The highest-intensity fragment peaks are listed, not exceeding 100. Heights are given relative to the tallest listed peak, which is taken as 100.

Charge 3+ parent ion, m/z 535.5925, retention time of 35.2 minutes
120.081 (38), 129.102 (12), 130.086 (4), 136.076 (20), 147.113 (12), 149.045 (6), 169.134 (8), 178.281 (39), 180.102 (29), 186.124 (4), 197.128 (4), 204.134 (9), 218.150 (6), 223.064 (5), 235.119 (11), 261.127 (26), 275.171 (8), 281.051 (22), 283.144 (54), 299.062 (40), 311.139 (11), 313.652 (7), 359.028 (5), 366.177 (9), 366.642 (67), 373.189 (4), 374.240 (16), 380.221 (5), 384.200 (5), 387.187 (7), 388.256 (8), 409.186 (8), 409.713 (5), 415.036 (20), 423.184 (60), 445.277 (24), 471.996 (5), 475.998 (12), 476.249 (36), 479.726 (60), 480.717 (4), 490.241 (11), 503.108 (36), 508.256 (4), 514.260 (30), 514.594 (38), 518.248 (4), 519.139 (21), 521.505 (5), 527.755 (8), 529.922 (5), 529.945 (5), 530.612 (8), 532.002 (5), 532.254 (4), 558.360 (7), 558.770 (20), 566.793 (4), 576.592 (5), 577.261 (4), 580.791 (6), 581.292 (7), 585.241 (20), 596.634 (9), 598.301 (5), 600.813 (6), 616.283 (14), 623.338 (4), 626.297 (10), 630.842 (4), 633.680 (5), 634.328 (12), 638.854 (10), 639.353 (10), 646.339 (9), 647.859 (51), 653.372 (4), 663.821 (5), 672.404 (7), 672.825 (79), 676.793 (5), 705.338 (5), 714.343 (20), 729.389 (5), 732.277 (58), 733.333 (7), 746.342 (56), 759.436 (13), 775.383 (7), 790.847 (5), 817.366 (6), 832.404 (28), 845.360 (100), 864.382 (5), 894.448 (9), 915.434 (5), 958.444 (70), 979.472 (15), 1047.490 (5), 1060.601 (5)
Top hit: LM[Oxidation]LDHFGEEELGAK
Match confidence: high, 99%
Chemical formula: C70H109N17O24S
Precursor error: +0.3 ppm
Matched intensity: 30%
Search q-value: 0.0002
Source protein: Probable tartrate dehydrogenase/decarboxylase (ycsA, P42958)
Protein positions: 303-316
Taxon: Bacillus subtilis
Neutral mass: 1603.756 Da
Residues the ladder does not order: none
Ions assigned: y1 (147.113); y2 (218.150); y3 (275.171); y4 (388.256); y6 (646.339); y7 (775.383); y8 (832.404); y9 (979.472); y9++ (490.241); y10++ (558.770); y11++ (616.283); y12++ (672.825); y13++ (746.342); b2 (261.127); b5 (626.297); b5++ (313.652); b6++ (387.187); y1-H2O (129.102); y1-NH3 (130.086); y12-H2O++ (663.821); y13-CH4SO++ (714.343); b2-CH4SO (197.128); a5 (598.301); prec-CH4SO+++ (514.260); prec-NH3+++ (529.922); LDH internal (366.177); immonium F (120.081); prec-CH4SO+++ iso1 (514.594)

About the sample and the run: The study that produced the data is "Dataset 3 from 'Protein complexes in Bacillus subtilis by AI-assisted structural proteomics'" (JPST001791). Sample species: Bacillus subtilis subsp. subtilis str. 168. Sample conditions: strain: 168; material: cells, soluble proteome; treatment: in-cell crosslinking with DSSO; extract: crosslinked peptides enriched by cation exchange and size exclusion chromatography. Digest: trypsin. The peptides were measured on Orbitrap Fusion Lumos.